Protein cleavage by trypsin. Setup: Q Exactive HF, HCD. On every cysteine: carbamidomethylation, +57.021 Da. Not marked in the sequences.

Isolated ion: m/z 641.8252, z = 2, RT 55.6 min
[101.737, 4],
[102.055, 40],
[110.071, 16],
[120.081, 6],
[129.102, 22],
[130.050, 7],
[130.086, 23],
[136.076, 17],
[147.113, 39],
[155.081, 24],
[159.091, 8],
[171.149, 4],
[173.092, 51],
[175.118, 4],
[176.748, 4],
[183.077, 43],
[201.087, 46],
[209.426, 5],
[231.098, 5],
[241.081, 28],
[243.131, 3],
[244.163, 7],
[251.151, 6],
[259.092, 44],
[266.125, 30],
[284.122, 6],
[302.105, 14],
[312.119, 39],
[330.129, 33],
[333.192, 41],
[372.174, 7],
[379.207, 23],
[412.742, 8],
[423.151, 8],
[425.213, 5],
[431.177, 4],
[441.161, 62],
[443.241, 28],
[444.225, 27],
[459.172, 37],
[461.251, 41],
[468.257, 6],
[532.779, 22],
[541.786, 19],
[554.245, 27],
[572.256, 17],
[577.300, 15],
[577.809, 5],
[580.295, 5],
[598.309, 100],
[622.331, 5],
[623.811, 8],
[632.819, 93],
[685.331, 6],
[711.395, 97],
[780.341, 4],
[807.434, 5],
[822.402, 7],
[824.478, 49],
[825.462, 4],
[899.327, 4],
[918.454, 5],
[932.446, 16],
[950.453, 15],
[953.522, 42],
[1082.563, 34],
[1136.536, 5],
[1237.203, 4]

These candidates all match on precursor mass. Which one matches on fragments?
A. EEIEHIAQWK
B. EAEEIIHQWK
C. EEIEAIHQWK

EAEEIIHQWK (B). Matched fragment ions of the b and y series: 9 for A, 18 for B and 13 for C.

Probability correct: 99%
Fragment assignments: 147.113 y1, 333.192 y2, 461.251 y3, 598.309 y4, 711.395 y5, 824.478 y6, 412.742 y6^2, 953.522 y7, 1082.563 y8, 541.786 y8^2, 577.300 y9^2, 201.087 b2, 330.129 b3, 459.172 b4, 572.256 b5, 822.402 b7, 950.453 b8, 1136.536 b9, 129.102 y1-H2O, 130.086 y1-NH3, 443.241 y3-H2O, 444.225 y3-NH3, 580.295 y4-H2O, 468.257 y7-H2O^2, 532.779 y8-H2O^2, 183.077 b2-H2O, 312.119 b3-H2O, 441.161 b4-H2O, 554.245 b5-H2O, 932.446 b8-H2O, 102.055 a1, 173.092 a2, 431.177 a4, 632.819 precursor-H2O^2, 231.098 internal EE-CO, 241.081 internal EE-H2O, 251.151 internal IH, 259.092 internal EE, 266.125 internal HQ, 372.174 internal EEI, 379.207 internal IHQ, 110.071 imm(H), 159.091 imm(W)